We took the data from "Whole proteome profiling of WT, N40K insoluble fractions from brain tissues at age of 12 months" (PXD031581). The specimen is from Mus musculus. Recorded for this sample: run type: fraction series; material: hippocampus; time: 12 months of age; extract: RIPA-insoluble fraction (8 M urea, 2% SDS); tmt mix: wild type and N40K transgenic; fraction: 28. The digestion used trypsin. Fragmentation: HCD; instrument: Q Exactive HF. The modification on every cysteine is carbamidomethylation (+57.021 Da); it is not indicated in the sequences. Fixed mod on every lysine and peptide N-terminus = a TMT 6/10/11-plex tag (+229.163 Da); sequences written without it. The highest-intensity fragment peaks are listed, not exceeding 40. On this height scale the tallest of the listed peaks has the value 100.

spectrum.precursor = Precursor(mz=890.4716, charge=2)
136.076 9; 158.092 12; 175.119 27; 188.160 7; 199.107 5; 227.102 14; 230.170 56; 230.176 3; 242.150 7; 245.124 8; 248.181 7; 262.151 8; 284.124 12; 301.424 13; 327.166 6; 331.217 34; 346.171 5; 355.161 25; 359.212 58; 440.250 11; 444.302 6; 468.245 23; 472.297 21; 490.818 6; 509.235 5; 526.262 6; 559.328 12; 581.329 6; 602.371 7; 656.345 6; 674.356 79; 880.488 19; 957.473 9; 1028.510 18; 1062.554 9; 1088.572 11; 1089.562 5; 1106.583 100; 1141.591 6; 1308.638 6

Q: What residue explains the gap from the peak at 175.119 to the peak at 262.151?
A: The observed gap, 87.032, agrees with the residue mass of serine (S), 87.032.

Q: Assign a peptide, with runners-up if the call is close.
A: ELSDPEGAIIYTSR
Confidence: 0.99

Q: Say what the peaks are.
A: 136.08 = imm. Y, 158.09 = y1-NH3, 175.12 = y1, 199.11 = int(PE-CO), 227.10 = int(PE), 230.17 = tag ion, 242.15 = int(GAI), 245.12 = y2-NH3, 262.15 = y2, 284.12 = int(PEG), 331.22 = a1, 346.17 = y3-NH3, 355.16 = int(PEGA), 359.21 = b1, 444.30 = a2, 468.25 = int(PEGAI), 472.30 = b2, 509.24 = y4-NH3, 526.26 = y4, 559.33 = b3, 581.33 = int(PEGAII), 656.35 = b4-H2O, 674.36 = b4, 880.49 = y8, 957.47 = b7, 1028.51 = b8, 1088.57 = y10-H2O, 1089.56 = y10-NH3, 1106.58 = y10, 1141.59 = b9, 1308.64 = y12

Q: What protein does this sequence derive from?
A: Phosphoribosylformylglycinamidine synthase (Pfas, Q5SUR0), residues 528 to 541.

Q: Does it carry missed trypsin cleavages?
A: No missed cleavages.

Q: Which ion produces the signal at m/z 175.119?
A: The ion at m/z 175.119 is y1, corresponding to the last residue (R), charge 1+.